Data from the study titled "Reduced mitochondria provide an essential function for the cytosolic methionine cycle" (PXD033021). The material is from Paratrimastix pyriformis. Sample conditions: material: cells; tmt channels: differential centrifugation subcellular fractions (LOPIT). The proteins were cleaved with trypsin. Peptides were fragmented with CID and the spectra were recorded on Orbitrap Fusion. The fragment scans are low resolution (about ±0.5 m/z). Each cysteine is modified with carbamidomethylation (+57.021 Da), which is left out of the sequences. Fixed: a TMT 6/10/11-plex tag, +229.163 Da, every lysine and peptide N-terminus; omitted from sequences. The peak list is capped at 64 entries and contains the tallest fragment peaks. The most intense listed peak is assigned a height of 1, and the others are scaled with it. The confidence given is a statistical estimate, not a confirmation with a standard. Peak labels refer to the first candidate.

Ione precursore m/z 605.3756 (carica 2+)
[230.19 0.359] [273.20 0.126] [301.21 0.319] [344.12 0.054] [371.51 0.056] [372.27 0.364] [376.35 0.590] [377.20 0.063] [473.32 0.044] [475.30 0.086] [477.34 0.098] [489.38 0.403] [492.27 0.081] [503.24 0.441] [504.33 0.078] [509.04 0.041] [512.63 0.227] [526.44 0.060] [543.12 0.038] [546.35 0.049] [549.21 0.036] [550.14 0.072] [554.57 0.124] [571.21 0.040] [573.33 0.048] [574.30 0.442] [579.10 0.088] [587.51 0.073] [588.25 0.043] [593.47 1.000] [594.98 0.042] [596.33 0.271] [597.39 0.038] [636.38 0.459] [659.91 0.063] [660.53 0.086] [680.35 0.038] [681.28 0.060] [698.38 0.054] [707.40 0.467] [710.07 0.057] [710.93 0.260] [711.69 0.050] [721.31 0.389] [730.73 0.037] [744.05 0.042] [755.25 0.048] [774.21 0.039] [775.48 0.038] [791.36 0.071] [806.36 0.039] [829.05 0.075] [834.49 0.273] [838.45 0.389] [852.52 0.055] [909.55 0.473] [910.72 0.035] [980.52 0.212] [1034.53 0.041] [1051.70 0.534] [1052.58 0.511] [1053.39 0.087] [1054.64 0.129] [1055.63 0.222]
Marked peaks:
| m/z | ion |
|---|---|
| 376.35 | y1 |
| 489.38 | y2 |
| 636.38 | y3 |
| 707.40 | y4 |
| 838.45 | y5 |
| 909.55 | y6 |
| 301.21 | b1 |
| 372.27 | b2 |
| 503.24 | b3 |
| 574.30 | b4 |
| 721.31 | b5 |
| 834.49 | b6 |
| 273.20 | a1 |
| 475.30 | a3 |
| 546.35 | a4 |
| 596.33 | precursor-H2O++ |
| 377.20 | y1 iso1 |
| 504.33 | b3 iso1 |
| 910.72 | y6 iso1 |
Shortlist:
#1 AAMAFLK: near certain, 99%
Molecular formula: C51[13C]8H98N10[15N]2O12S; Theoretical neutral mass: 1208.7357 Da; Intensity explained: 51%; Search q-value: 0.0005; Protein's organism: Paratrimastix pyriformis; Residues the ladder does not order: none